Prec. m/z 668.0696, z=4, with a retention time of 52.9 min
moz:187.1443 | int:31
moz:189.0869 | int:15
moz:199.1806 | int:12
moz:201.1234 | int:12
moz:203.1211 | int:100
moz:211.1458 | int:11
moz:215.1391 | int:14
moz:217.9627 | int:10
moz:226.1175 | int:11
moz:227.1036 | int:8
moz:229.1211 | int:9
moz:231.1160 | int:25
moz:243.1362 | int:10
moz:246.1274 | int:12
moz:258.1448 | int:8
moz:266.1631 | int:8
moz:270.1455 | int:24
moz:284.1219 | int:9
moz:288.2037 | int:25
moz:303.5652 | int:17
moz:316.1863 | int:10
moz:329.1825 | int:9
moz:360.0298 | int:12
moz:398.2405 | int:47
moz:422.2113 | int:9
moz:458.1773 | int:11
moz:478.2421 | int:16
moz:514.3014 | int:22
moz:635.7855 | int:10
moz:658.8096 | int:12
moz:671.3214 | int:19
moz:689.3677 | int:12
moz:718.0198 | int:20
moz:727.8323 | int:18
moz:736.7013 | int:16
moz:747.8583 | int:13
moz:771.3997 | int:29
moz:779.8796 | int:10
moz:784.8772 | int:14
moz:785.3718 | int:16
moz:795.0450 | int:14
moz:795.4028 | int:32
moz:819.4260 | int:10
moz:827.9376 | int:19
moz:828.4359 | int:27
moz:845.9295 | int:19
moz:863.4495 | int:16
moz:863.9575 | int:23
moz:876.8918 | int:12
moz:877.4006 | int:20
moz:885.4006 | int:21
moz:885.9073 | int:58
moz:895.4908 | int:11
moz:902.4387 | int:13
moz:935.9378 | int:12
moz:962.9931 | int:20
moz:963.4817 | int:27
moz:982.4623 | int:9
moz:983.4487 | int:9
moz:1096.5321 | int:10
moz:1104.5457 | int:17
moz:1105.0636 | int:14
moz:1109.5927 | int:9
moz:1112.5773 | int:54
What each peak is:
| m/z | ion |
|---|---|
| 288.2037 | y2 +LR |
| 514.3014 | y4 +PE |
| 771.3997 | y7 +GEA |
| 902.4387 | y8 +M |
| 1112.5773 | y10 +PL |
| 689.3677 | y12 2+ +HK |
| 795.4028 | y14 2+ +PD |
| 845.9295 | y15 2+ +T |
| 962.9931 | y17 2+ +SF |
| 1104.5457 | y20 2+ +GPE |
| 736.7013 | y20 3+ |
| 189.0869 | b2 +ST |
| 885.4006 | y8-NH3 |
| 270.1455 | b3-H2O |
| 284.1219 | int(GPE) |
| 478.2421 | int(PDHK) |
Interpretation: STVC(+71.04)GPESFTPDHKPLMGEAPELR - 0.90
Modifications: propionamide on C4
Elemental formula: C115H181N31O38S2
Calculated monoisotopic mass: 2668.2625 Da
Share of listed intensity explained: 29%
Bonds covered: 11 of 23
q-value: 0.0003
Source protein: Sarcosine dehydrogenase (SARDH, E1BB28)
Order not fixed by the main ion series: S1-T2, V3-C4, G5-E7, S8-F9, P11-D12, H13-K14, P15-L16, G18-A20, P21-E22, L23-R24

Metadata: Taxonomy: Bos taurus. Sample conditions: strain: German Holstein; material: kidney cortex and medulla; medium: total mixed ration, 15% crude protein. enzyme=trypsin. The spectra were recorded on Q Exactive HF.